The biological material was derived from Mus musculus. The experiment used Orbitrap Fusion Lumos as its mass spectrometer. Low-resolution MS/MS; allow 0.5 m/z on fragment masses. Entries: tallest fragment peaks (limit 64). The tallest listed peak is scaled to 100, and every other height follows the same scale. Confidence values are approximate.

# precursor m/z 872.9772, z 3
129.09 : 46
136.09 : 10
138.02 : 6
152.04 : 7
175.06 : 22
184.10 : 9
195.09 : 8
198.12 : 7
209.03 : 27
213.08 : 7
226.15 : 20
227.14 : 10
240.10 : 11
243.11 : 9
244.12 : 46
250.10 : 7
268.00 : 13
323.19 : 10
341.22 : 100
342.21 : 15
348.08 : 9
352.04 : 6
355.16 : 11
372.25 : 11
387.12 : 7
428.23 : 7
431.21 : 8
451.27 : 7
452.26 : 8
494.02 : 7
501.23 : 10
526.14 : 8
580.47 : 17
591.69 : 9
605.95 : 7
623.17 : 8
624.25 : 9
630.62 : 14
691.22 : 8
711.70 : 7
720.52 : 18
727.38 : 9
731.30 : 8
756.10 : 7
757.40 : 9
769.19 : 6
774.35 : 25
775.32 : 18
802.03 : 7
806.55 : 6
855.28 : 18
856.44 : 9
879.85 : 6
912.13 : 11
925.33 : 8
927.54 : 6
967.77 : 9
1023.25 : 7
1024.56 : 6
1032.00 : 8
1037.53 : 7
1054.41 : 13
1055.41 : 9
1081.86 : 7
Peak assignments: {"y2": 244.12, "y3": 341.22, "y6": 727.38, "y8": 1023.25, "b2": 243.11, "b3": 372.25, "b4": 501.23, "y1-H2O": 129.09, "y3-H2O": 323.19, "y4-H2O": 451.27, "y4-NH3": 452.26, "y8-H3PO4": 925.33, "y9-H3PO4": 1054.41, "y10-H3PO4++": 591.69, "b3-NH3": 355.16, "b2-NH3 or y2-H2O": 226.15, "y9-H3PO4 iso1": 1055.41}
Top candidate: NKEES(ph)S(ph)EDEEKES(ph)EEEQPPK - very strong
Modified residues: phosphorylation on S5, phosphorylation on S6 and phosphorylation on S13
Bond coverage: 7 of 19
From protein: Protein DEK (Dek, Q7TNV0)
Residues: 243-262
Precursor neutral mass: 2615.910 Da